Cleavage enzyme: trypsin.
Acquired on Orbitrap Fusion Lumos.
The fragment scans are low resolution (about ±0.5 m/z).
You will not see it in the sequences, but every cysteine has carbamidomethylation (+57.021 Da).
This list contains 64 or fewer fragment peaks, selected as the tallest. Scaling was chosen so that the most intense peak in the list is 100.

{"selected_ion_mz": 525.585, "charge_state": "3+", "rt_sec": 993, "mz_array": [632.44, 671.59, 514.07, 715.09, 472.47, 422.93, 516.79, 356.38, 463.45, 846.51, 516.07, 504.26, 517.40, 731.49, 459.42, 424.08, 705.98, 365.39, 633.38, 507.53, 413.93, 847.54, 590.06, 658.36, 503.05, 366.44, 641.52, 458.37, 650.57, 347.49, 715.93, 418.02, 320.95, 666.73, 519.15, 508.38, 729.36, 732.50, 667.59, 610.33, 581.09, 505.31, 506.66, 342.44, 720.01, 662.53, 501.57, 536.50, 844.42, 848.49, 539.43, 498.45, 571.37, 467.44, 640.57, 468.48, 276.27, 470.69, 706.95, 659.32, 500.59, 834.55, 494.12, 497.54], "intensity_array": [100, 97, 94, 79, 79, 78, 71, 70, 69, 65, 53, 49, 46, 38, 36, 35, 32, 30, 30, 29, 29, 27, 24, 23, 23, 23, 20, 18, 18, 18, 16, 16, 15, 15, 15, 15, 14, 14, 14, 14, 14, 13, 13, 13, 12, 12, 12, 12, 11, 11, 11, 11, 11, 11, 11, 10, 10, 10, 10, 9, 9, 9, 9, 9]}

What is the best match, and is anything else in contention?
1) GGRGDAGSADVQDLEK [firm, 99%]

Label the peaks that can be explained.
- 276.27: y2 +EK
- 504.26: y4 +DL
- 632.44: y5 +Q
- 731.49: y6 +V
- 846.51: y7 +D
- 459.42: y8++ +A
- 503.05: y9++ +S
- 571.37: b7
- 658.36: b8 +S
- 729.36: b9 +A
- 365.39: b9++
- 844.42: b10 +D
- 422.93: b10++
- 472.47: b11++ +V
- 536.50: b12++ +Q
- 650.57: b14++ +DL
- 715.09: b15++ +E
- 505.31: y4 isotope
- 633.38: y5 isotope
- 659.32: b8 isotope
- 732.50: y6 isotope
- 847.54: y7 isotope

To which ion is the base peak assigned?
At m/z 632.44: y5, corresponding to the last 5 residues (QDLEK), charge 1+.